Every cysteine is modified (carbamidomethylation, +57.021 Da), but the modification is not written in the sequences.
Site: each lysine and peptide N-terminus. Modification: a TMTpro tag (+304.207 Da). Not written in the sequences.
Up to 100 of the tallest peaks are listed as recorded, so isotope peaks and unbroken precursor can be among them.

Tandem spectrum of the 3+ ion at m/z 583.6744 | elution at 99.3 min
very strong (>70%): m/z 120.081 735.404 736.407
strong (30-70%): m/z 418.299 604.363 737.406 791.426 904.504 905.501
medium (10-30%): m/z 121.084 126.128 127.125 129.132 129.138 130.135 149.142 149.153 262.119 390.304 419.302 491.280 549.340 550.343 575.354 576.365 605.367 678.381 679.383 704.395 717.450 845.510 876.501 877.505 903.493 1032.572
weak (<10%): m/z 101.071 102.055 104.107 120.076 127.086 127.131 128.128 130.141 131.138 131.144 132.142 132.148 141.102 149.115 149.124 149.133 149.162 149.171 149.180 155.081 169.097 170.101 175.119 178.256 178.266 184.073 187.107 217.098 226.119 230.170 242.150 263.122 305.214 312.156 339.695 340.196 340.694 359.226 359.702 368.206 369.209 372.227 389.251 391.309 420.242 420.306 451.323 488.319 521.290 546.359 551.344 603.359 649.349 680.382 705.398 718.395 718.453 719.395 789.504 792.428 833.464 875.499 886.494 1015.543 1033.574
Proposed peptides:
#1 DALIQLSESVLTR (99%)
Mods: only the fixed ones | Chemical formula: C70[13C]7H134N18[15N]2O25 | Calculated mass: 1748.0005 Da | Precursor mass error: +0.5 ppm | Share of listed intensity explained: 38% | Protein match: All trans-polyprenyl-diphosphate synthase PDSS1 (Pdss1, Q33DR2) | Species: Mus musculus | Observed mass: 1748.001 Da
Peak labels: b_3 at 604.363 | y_8 at 904.504 | y_7 at 791.426 | y_8 isotope at 905.501 | b_2 at 491.280 | b_4 at 717.450 | tag reporter at 129.132 | y_5 at 575.354 | b_5 at 845.510 | tag reporter at 129.138 | b_3 isotope at 605.367 | tag reporter at 127.125 | tag reporter at 130.135 | tag reporter at 126.128 | y_9 at 1032.572 | a_3 at 576.365 | y_6 at 704.395 | tag reporter at 130.141 | tag reporter at 128.128 | y_7 isotope at 792.428 | tag reporter at 127.131 | b_1 at 420.242 | tag reporter at 131.138 | intact tag at 305.214 | tag reporter at 132.148 | tag reporter at 131.144 | b_4 isotope at 718.453 | tag reporter at 132.142 | immonium Q at 101.071 | y_3 at 389.251 | y_1 at 175.119 | y_8-H2O at 886.494 | immonium E at 102.055 | y_9-NH3 at 1015.543 | y_9 isotope at 1033.574 | y_3-NH3 at 372.227 | y_6 isotope at 705.398 | y_4 at 488.319

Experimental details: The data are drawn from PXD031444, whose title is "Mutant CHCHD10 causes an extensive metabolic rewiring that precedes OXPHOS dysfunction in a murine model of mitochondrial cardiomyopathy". The sample material stems from Mus musculus. Experimental condition: material: heart. Proteolysis: trypsin. For these measurements the instrument was Orbitrap Fusion Lumos and fragmentation was done by HCD.